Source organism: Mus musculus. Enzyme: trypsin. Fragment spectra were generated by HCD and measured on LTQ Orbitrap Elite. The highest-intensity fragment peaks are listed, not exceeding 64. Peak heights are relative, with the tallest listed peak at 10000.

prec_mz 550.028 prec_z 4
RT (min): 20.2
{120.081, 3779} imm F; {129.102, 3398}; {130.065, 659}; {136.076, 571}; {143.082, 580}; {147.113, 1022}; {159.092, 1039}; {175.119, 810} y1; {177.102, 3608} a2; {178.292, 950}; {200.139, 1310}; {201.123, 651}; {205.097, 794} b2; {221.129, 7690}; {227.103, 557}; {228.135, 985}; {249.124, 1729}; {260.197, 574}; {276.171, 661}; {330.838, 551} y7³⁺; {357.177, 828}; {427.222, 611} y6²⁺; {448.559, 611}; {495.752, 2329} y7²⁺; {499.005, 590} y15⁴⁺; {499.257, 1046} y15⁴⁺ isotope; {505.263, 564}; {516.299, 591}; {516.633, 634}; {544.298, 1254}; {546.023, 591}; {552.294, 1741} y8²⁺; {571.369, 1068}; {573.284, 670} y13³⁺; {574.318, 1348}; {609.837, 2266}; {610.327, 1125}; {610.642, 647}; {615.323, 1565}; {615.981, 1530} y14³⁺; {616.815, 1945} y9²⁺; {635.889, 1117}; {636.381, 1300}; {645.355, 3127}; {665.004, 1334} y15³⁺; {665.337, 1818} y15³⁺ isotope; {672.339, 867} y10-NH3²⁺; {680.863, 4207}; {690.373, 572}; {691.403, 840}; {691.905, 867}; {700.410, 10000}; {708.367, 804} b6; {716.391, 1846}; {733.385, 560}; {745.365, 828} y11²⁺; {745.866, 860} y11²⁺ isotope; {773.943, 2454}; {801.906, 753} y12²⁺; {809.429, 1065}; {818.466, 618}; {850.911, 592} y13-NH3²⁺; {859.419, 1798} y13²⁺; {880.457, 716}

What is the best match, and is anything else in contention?
GFFKDLEQELHQHQERR - 0.99